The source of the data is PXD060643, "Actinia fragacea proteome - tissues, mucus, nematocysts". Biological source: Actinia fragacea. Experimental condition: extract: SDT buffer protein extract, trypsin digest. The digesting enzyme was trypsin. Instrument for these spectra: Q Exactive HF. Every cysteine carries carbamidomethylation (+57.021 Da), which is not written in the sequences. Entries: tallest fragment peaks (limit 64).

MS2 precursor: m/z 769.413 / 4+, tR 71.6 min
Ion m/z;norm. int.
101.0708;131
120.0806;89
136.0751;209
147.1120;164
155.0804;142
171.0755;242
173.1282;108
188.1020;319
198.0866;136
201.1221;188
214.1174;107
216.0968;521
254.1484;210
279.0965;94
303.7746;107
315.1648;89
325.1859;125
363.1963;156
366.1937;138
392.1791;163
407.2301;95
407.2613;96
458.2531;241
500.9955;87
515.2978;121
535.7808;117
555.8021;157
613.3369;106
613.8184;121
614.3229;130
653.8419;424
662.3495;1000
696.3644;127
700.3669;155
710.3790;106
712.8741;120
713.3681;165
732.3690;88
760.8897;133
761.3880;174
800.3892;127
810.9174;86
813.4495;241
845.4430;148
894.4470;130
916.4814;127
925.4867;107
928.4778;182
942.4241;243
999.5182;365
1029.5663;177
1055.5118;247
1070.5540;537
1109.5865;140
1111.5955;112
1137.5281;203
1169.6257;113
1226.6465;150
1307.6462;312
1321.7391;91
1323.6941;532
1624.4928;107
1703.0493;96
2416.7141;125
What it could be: {"QSPLVSHLALYDIVNTPGVAADLSHISTR": "highly likely, 90%"}
Mods: none; Molecular formula: C136H220N38O43; Intensity explained: 74%; Backbone bonds with an ion: 12 of 28; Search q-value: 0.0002; Order taken from the database: Q1-S2, P3-N15, H25-I26, S27-R29
Marked peaks: 363.1963 is y3; 613.3369 is y5; 700.3669 is y6; 813.4495 is y7; 407.2301 is y7 2+; 928.4778 is y8; 999.5182 is y9; 1070.5540 is y10; 535.7808 is y10 2+; 1169.6257 is y11; 1226.6465 is y12; 613.8184 is y12 2+; 1323.6941 is y13; 662.3495 is y13 2+; 712.8741 is y14 2+; 216.0968 is b2; 760.8897 is y15-H2O 2+; 761.3880 is y15-NH3 2+; 810.9174 is y16-NH3 2+; 198.0866 is b2-H2O; 732.3690 is b7-NH3; 366.1937 is b7-H2O 2+; 845.4430 is b8-NH3; 916.4814 is b9-NH3; 458.2531 is b9-H2O 2+; 1029.5663 is b10-NH3; 1307.6462 is b12-NH3; 653.8419 is b12-H2O 2+; 710.3790 is b13-H2O 2+; 101.0708 is a1; 188.1020 is a2; 155.0804 is PG internal; 173.1282 is LS-CO internal; 201.1221 is LS internal; 214.1174 is VN internal; 254.1484 is PGV internal; 279.0965 is YD internal; 315.1648 is VNT internal; 325.1859 is PGVA internal; 392.1791 is LYD internal; 136.0751 is imm(Y); 614.3229 is y12 2+ M+1